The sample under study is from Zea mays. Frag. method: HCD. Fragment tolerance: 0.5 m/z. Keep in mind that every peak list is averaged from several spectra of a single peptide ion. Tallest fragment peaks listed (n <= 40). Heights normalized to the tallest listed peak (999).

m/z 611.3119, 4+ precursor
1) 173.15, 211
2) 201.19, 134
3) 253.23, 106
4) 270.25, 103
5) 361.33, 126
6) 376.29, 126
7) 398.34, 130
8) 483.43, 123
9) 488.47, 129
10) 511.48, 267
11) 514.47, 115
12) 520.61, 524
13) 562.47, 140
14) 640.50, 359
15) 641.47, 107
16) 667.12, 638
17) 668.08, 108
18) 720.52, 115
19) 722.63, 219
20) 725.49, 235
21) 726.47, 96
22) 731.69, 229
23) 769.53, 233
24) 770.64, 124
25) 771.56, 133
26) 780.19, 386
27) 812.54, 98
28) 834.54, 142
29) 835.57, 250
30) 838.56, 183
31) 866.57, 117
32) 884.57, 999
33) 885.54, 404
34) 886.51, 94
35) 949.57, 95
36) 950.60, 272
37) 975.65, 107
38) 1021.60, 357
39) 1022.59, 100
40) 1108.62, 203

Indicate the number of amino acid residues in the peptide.
Residues: 22.

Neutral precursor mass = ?
2441.218 Da; that is (m/z − 1.00728) times 4.

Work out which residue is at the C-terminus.
K, that is, lysine.

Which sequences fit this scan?
LRQIEEDPEGAGTAHLYSVTQK
Chance of being right: 99%
Competing matches: none found

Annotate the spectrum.
253.23: b2-NH3, 270.25: b2, 376.29: y3, 398.34: b3, 483.43: a4, 511.48: b4, 520.61: y15+++, 562.47: y5, 640.50: b5, 641.47: b5 isotope, 667.12: y13++, 722.63: y14-H2O++, 725.49: y6, 726.47: y6 isotope, 731.69: y14++, 769.53: b6, 770.64: b6 isotope, 780.19: y15++, 838.56: y7, 866.57: b7-H2O, 884.57: b7, 885.54: b7 isotope, 975.65: y8